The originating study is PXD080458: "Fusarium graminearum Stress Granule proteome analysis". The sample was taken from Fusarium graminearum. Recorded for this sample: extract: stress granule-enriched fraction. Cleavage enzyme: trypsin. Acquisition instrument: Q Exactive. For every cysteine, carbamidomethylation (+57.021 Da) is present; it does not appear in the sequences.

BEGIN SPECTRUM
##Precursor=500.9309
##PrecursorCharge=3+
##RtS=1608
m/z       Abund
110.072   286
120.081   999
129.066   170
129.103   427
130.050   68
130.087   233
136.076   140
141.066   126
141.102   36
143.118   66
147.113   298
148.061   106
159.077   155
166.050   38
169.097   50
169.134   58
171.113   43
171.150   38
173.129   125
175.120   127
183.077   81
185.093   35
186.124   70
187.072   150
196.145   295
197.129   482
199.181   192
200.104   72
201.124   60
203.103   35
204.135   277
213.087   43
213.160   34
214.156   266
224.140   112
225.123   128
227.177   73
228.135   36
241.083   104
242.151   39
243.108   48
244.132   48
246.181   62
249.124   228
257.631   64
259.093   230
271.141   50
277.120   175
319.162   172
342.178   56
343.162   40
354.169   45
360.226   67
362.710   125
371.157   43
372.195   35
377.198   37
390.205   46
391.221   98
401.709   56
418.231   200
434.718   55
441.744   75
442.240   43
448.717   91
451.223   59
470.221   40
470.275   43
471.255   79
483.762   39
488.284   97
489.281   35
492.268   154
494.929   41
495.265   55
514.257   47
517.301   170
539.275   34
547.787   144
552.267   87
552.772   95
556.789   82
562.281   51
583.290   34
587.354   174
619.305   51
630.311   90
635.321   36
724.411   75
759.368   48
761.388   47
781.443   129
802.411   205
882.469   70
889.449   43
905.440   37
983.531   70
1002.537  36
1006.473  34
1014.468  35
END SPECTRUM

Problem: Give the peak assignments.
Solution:
- immonium F, 120.081
- y1-H2O+, 129.103
- y1+, 147.113
- immonium H, 110.072
- a2+, 214.156
- y1-NH3+, 130.087
- y5+, 587.354
- y9++, 492.268
- y10-H2O++, 547.787
- y7+, 781.443
- b2-NH3+, 225.123
- y6++, 362.710
- b2-H2O+, 224.140
- y7++, 391.221
- y4+, 488.284
- b8-H2O++, 448.717
- y10++, 556.789
- y4-NH3+, 471.255
- y8++, 441.744
- y6+, 724.411
- y9+, 983.531
- y3+, 360.226
- y2+, 246.181
- int(VQN), 342.178
- precursor-H2O+++ M+1, 495.265
- b5+, 619.305
- b10-H2O++, 562.281
- b7-H2O+, 759.368
- int(IFE), 390.205
- y4-H2O+, 470.275
- precursor-H2O+++, 494.929
- b2+, 242.151
- b3-NH3+, 372.195

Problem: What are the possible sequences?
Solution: QIFETTGHVQNVK (very high)

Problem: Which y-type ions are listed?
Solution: y1, y2, y3, y4, y5, y6, y7, y8, y9 and y10.

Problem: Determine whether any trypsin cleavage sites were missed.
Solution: Missed cleavages: none.

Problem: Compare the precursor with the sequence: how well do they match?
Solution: Calc. m/z 500.9317, error -1.6 ppm.